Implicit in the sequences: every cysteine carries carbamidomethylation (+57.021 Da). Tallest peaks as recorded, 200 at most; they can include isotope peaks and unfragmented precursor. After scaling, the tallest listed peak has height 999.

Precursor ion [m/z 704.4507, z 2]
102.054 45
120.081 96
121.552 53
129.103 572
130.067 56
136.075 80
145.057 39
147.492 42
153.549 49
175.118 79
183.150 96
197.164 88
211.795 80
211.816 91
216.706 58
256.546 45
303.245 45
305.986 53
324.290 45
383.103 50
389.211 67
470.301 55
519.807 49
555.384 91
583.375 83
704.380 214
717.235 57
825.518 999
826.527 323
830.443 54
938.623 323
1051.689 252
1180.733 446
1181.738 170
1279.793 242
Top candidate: KVEILPLEVIVR - 0.99
Mods: none | Elemental formula: C66H118N16O17 | Monoisotopic mass: 1406.8861 Da | Precursor error: +0.5 ppm | Explained intensity: 54% | Backbone bonds with an ion: 6 of 11 | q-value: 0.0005 | Source protein: Phosphoribosylaminoimidazole-succinocarboxamide synthase (purC, Q18CV5) | Residues: 79-90 | Taxon: Clostridioides difficile | Neutral mass: 1406.887 Da | Stretches of unproven order: P6-V11
Peak identities:
102.054	imm E
175.118	y1
470.301	b4
555.384	a5
583.375	b5
825.518	y7
826.527	y7 iso1
1051.689	y9
1180.733	y10
1181.738	y10 iso1
1279.793	y11

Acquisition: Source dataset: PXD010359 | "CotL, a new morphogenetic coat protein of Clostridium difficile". Origin (species): Clostridioides difficile 630. The sample: strain: 630; material: spores; extract: total spore proteins, urea 8 M. Proteolysis: trypsin. Mass spectrometer: Q Exactive HF. Fragmentation method: HCD.